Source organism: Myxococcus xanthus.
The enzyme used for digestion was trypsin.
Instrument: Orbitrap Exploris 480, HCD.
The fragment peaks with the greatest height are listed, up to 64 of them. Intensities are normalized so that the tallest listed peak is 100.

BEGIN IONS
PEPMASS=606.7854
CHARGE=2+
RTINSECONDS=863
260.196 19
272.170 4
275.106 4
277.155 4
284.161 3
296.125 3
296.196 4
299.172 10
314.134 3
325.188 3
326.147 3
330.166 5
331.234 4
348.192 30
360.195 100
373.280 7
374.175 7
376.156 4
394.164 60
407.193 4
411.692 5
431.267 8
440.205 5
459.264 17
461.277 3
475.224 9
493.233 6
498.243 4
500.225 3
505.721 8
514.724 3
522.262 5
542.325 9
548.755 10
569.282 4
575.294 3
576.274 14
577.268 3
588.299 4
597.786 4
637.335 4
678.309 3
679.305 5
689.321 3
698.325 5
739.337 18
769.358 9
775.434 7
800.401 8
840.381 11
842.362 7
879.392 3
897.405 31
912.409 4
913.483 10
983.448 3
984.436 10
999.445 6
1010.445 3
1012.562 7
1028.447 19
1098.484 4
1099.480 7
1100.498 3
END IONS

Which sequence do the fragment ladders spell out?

Taking the precursor at m/z 606.7854 with its charge of 2+, we get a neutral mass of 1211.556 Da.

y series, C-terminal end first, starting from the mass of water plus a proton (19.018):
y? 475.224: +456.206 = a stretch of undetermined residues
y? 576.274: +101.050 = T
y? 739.337: +163.063 = Y
y? 840.381: +101.044 = T
y? 897.405: +57.024 = G
y? 1028.447: +131.042 = M
y? 1099.480: +71.033 = A
Gap from the last y ion to MH+: 113.08 = L/I

Putting the steps together: LAMGTYT[456.206 Da]. This is not a full sequence. Any L could be I.

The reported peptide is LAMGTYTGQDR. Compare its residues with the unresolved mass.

456.206: GQDR, 456.208 by calculation
The whole peptide comes to 1211.560 Da, against 1211.556 measured.

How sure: very high
Fragment annotation: y_4+ at 475.224 | y_5+ +T at 576.274 | y_6+ +Y at 739.337 | y_7+ +T at 840.381 | y_8+ +G at 897.405 | y_9+ +M at 1028.447 | y_9++ at 514.724 | y_10+ +A at 1099.480 | y_7-H2O++ at 411.692 | y_8-H2O+ at 879.392 | y_8-H2O++ at 440.205 | y_9-H2O+ at 1010.445 | y_9-H2O++ at 505.721 | prec-H2O++ at 597.786